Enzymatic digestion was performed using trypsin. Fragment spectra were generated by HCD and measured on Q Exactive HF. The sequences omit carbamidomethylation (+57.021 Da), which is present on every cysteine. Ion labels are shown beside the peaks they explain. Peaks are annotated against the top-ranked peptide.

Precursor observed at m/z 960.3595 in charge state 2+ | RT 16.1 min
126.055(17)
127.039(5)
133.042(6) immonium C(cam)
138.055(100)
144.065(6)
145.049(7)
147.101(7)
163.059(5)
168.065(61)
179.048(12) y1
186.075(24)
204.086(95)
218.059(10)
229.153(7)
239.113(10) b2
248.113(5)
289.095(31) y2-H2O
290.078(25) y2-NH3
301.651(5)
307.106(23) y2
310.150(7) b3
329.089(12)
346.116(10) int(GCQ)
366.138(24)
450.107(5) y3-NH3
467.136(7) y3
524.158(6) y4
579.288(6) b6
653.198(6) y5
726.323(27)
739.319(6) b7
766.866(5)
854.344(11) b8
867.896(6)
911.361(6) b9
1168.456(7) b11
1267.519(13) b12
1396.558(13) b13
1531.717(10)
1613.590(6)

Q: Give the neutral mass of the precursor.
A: M = (m/z − 1.00728) × 2 = 1918.704 Da.

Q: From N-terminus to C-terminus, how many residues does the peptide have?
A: Residue count: 17.

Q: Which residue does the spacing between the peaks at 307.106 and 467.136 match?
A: The interval measures 160.030 and matches cysteine (C) with carbamidomethylation, residue mass 160.031.

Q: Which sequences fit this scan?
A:
1. HTAPTACDGPCVEGCQC (99%)

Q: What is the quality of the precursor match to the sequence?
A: Theory gives m/z 960.3606; the error is then -1.1 ppm.

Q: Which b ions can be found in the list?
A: b2, b3, b6, b7, b8, b9, b11, b12 and b13.

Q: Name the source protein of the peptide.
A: Mucin-2 (Fcgbpl1, E9PVG8), residues 1552 to 1568.

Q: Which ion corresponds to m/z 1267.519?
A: m/z 1267.519 is labelled b12, which refers to the first 12 residues (HTAPTACDGPCV), charge 1+.